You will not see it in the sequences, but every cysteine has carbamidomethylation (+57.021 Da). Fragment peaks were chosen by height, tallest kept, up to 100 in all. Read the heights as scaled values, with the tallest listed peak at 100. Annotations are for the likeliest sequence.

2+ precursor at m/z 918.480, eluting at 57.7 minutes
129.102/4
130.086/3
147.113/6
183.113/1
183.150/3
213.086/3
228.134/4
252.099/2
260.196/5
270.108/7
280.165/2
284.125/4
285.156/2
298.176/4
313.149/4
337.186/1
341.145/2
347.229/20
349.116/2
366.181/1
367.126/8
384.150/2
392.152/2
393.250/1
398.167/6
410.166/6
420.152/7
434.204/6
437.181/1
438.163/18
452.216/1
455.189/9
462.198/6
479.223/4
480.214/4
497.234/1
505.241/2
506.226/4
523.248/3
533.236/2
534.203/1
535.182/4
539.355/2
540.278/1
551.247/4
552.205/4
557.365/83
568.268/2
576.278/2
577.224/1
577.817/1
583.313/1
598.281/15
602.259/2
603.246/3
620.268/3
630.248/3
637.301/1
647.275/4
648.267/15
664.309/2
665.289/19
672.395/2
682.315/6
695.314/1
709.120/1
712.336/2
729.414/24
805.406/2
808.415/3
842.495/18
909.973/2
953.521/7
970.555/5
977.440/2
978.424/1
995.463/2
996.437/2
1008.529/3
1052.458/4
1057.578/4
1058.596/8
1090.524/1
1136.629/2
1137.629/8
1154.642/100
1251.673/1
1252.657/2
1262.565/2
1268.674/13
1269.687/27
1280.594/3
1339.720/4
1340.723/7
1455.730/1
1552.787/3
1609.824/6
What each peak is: 147.11 [y1 +K] | 260.20 [y2 +L] | 347.23 [y3 +S] | 557.37 [y5 +PI] | 672.40 [y6 +D] | 729.41 [y7 +G] | 842.50 [y8 +L] | 970.56 [y9 +Q] | 1057.58 [y10 +S] | 1154.64 [y11 +P] | 577.82 [y11^2] | 1268.67 [y12 +N] | 1339.72 [y13 +A] | 228.13 [b2 +LN] | 285.16 [b3 +G] | 497.23 [b5 +PD] | 568.27 [b6 +A] | 682.32 [b7 +N] | 129.10 [y1-H2O] | 130.09 [y1-NH3] | 539.36 [y5-H2O] | 953.52 [y9-NH3] | 1136.63 [y11-H2O] | 479.22 [b5-H2O] | 480.21 [b5-NH3] | 551.25 [b6-NH3] | 664.31 [b7-H2O] | 665.29 [b7-NH3] | 977.44 [b10-NH3] | 1090.52 [b11-NH3] | 1262.57 [b13-NH3] | 540.28 [a6] | 909.97 [parent-NH3^2] | 213.09 [int PD] | 270.11 [int GPD] | 280.17 [int PIS-H2O] | 284.13 [int PDA] | 298.18 [int PIS] | 313.15 [int PSQ] | 341.15 [int GPDA] | 384.15 [int NGPD] | 398.17 [int PDAN] | 598.28 [int PSQLGD] | 1340.72 [y13 M+1]
Peptide matches:
1. LNGPDANPSQLGDPISLK [confident, 99%]
Formula: C79H130N22O28; Matched intensity: 66%; Taxon: Sordaria macrospora; Observed mass: 1834.945 Da

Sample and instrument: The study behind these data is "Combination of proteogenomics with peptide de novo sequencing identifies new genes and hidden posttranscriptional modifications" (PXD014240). This one is from Sordaria macrospora. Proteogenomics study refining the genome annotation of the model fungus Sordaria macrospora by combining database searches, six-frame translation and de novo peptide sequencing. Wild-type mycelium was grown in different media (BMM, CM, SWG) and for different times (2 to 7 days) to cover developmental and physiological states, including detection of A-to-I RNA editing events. Protein digestion was performed with trypsin.